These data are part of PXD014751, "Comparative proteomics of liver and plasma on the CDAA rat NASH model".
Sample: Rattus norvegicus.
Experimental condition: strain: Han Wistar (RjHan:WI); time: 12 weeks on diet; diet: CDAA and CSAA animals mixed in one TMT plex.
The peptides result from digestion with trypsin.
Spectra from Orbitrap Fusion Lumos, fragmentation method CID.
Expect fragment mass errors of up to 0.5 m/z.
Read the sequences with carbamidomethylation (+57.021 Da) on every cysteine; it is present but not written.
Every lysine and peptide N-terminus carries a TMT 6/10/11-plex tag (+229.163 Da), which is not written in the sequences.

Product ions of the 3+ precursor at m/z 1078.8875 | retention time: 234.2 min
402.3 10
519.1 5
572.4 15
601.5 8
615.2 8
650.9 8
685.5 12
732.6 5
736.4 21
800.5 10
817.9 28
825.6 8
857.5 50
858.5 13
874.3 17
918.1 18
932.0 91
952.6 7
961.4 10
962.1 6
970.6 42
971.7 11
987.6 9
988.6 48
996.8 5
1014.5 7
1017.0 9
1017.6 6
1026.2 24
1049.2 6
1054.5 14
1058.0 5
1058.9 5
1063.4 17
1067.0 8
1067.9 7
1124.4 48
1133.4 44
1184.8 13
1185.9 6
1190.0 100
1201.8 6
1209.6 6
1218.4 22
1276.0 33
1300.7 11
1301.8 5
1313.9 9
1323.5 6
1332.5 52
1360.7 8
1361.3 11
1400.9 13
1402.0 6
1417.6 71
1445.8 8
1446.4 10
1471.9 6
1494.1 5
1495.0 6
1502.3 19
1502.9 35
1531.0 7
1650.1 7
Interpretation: GHTEIDTAFVYAN[+0.9840]GQSETILGDLGLGLGR
Confidence: 0.90
Mods: deamidation on N13
Elemental formula: C139[13C]4H225N36[15N]O48
Error: -0.0 ppm
Cleavages seen: 17 of 28
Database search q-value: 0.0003
Source protein: Aldo-keto reductase family 7 member A3 (Akr7a3, P38918)
Protein positions: 35-63
Fragment assignments:
y4+	402.3
y6+	572.4
b9++	601.5
b10++	650.9
y7+	685.5
b11++	732.6
y8+	800.5
b13++	825.6
y9+	857.5
y9+ 13C	858.5
b15++	918.1
b16++	961.4
y10+	970.6
y10+ 13C	971.7
b17-H2O++	1017.0
b17++	1026.2
b8+	1054.5
b19-H2O++	1124.4
b19++	1133.4
y12+	1184.8
y12+ 13C	1185.9
b20++	1190.0
b9+	1201.8
b21++	1218.4
b22++	1276.0
b10+	1300.7
b10+ 13C	1301.8
y13+	1313.9
b23++	1332.5
b24++	1360.7
y14+	1400.9
y14+ 13C	1402.0
b25++	1417.6
b27++	1502.3
b28++	1531.0